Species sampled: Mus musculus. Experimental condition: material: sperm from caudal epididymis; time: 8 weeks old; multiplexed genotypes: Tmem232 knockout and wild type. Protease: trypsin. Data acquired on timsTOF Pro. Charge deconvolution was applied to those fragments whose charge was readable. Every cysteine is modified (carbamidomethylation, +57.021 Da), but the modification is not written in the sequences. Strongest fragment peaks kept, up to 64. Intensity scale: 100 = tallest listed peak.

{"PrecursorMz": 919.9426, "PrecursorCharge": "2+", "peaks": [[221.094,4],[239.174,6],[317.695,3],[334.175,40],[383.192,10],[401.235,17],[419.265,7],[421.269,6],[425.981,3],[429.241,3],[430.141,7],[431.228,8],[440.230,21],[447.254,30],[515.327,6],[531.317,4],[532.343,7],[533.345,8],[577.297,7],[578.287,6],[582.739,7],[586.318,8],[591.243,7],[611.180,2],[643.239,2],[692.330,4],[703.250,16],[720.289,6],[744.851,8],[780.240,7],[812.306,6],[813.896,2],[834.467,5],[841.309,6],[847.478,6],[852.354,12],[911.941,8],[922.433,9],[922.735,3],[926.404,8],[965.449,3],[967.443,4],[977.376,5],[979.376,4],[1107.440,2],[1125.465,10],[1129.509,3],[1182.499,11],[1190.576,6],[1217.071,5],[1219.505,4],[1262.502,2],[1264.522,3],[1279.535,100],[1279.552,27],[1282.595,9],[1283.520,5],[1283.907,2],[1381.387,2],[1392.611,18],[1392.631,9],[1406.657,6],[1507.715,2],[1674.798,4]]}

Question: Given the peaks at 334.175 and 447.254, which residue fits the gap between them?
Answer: The residue mass of leucine or isoleucine (L/I) is 113.084, which matches the gap of 113.079.

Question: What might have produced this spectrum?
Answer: GYLLLPGCLCDHHQR (99%)

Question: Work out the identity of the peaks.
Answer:
- b2, 221.094
- b3, 334.175
- a4, 419.265
- b4-H2O, 429.241
- y3, 440.230
- b4, 447.254
- y4, 577.297
- y9-H2O^2+, 582.739
- y5, 692.330
- int. PGCLCD, 703.250
- y12-NH3^2+, 744.851
- y6, 852.354
- y7, 965.449
- y8-H2O, 1107.440
- y8, 1125.465
- y9, 1182.499
- y10-NH3, 1262.502
- y10, 1279.535
- y11, 1392.631

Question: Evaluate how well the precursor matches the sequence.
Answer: That is an error of -0.5 ppm, since the calculated m/z is 919.9431.

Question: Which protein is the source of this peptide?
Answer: Protein SPMIP9 (Spmip9, Q9DAG4), residues 149 to 163.